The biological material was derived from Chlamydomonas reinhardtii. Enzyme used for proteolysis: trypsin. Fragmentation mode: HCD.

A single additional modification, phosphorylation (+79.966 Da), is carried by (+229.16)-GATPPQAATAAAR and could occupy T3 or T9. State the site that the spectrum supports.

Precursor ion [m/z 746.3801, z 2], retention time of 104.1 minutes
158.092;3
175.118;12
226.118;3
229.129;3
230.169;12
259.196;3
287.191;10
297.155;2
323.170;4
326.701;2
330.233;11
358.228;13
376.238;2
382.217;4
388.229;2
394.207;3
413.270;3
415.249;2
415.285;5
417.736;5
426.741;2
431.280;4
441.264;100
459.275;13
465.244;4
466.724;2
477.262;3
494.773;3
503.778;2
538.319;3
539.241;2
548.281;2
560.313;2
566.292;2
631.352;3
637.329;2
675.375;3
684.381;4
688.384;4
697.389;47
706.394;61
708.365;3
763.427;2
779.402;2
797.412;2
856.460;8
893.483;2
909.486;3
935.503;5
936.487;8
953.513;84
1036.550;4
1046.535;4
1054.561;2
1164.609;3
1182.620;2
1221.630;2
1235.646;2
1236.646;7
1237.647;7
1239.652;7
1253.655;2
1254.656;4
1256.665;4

T3 is the site: (+229.16)-GAT(+79.97)PPQAATAAAR. T3 accounts for y10^2 at 477.262, y9 at 856.460 and y10 at 953.513, which T9 cannot do.

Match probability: 99%
Peak identities: 175.118 (y1), 388.229 (y4), 560.313 (y6), 631.352 (y7), 856.460 (y9), 953.513 (y10), 477.262 (y10^2), 287.191 (b1), 358.228 (b2), 539.241 (b3), 158.092 (y1-NH3), 229.129 (y2-NH3), 935.503 (y10-H2O), 936.487 (y10-NH3), 1036.550 (y11-H3PO4), 441.264 (b3-H3PO4), 538.319 (b4-H3PO4), 763.427 (b6-H3PO4), 259.196 (a1), 330.233 (a2), 697.389 (p-H3PO4^2), 226.118 (int(PQ)), 297.155 (int(PQA)), 323.170 (int(PPQ)), 394.207 (int(PPQA)), 465.244 (int(PPQAA)), 566.292 (int(PPQAAT)), 230.169 (tag ion)